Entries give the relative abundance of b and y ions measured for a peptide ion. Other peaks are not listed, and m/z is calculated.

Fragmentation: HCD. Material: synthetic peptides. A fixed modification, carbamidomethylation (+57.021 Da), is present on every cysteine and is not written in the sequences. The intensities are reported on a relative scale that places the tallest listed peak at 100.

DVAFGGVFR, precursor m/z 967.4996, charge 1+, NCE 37
175.119 | 67.24 = y1
215.103 | 91.16 = b2
286.140 | 73.97 = b3
322.187 | 15.17 = y2
421.256 | 3.61 = y3
433.208 | 5.99 = b4
478.277 | 8.72 = y4
490.230 | 4.33 = b5
535.299 | 14.43 = y5
547.251 | 23.62 = b6
646.320 | 4.78 = b7
682.367 | 9.08 = y6
753.404 | 8.65 = y7
793.388 | 1.96 = b8
852.473 | 100.00 = y8

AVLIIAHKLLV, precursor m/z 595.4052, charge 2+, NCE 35
118.086 | 3.00 = y1
171.113 | 94.04 = b2
231.170 | 12.25 = y2
284.197 | 100.00 = b3
305.208 | 4.26 = y5²⁺
340.726 | 4.12 = y6²⁺
397.281 | 22.22 = b4
453.810 | 5.14 = y8²⁺
472.349 | 19.68 = y4
480.324 | 1.44 = b9²⁺
510.352 | 7.76 = y9²⁺
510.365 | 7.76 = b5
581.402 | 3.16 = b6
609.408 | 20.95 = y5
680.445 | 19.32 = y6
718.461 | 3.27 = b7
793.529 | 19.35 = y7
846.556 | 8.33 = b8
906.614 | 10.35 = y8
959.640 | 5.58 = b9
1019.698 | 7.02 = y9

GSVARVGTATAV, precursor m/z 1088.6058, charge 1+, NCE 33
244.129 | 34.03 = b3
315.166 | 42.29 = b4
471.267 | 100.00 = b5
570.336 | 16.21 = b6
618.346 | 9.94 = y7
627.357 | 5.12 = b7
728.405 | 11.54 = b8
774.447 | 15.26 = y8
799.442 | 13.62 = b9
845.484 | 12.13 = y9
900.490 | 18.42 = b10
944.552 | 7.51 = y10
971.527 | 40.77 = b11

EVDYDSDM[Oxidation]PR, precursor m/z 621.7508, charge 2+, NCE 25
175.119 | 1.44 = y1
229.118 | 24.65 = b2
272.172 | 22.91 = y2
311.137 | 0.43 = y5²⁺
344.145 | 13.78 = b3
419.207 | 10.79 = y3
450.182 | 10.39 = y7²⁺
507.209 | 2.46 = b4
507.695 | 5.85 = y8²⁺
534.234 | 16.37 = y4
557.229 | 1.92 = y9²⁺
621.266 | 61.67 = y5
709.268 | 0.37 = b6
736.293 | 100.00 = y6
824.294 | 0.40 = b7
899.356 | 33.01 = y7
971.330 | 0.97 = b8
1014.383 | 79.10 = y8
1113.452 | 0.77 = y9